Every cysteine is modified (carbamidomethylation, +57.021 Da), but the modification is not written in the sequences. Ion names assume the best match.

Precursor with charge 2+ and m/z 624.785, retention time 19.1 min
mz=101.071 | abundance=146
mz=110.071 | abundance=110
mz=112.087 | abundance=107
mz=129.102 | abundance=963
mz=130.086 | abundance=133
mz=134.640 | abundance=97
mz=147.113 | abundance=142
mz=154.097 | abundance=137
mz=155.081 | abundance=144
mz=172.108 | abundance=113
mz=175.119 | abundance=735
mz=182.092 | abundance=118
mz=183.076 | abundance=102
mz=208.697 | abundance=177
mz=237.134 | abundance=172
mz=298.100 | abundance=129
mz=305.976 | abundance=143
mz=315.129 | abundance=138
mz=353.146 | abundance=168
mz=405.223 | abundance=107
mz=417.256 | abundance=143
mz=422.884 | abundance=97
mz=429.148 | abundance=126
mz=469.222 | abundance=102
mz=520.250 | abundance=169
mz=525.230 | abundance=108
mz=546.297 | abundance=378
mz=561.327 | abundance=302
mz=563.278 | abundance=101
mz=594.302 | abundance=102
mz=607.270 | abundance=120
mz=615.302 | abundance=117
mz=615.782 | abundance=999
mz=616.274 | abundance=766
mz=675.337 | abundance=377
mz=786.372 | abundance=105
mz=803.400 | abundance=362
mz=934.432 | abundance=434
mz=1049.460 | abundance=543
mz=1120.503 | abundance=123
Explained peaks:
y1 +R: 175.119
y3 +KN: 417.256
y4 +E: 546.297
y5 +E: 675.337
y6 +Q: 803.400
y7 +M: 934.432
y8 +D: 1049.460
y8(2+): 525.230
y9 +A: 1120.503
b3 +QAD: 315.129
y6-17: 786.372
b2-18: 182.092
b2-17: 183.076
b3-17: 298.100
b4-17: 429.148
a1: 101.071
a2: 172.108
p-18(2+): 615.782
p-17(2+): 616.274
immonium R-17: 112.087
ID: QADMQEEKNR
Confidence: firm
Next best: none found
Modified residues: none
Monoisotopic mass: 1247.5564 Da
Bond coverage: 8 of 9
Neutral mass: 1247.555 Da
Residues the ladder does not order: K8-N9

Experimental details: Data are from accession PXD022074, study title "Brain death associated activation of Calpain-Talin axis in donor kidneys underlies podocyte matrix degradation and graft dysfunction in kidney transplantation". The sample was taken from Homo sapiens. The sample: run type: fraction series; material: kidney cortex biopsy, pooled; fraction: gel slice 08. Protein cleavage by trypsin. The instrument in this experiment was Q Exactive HF.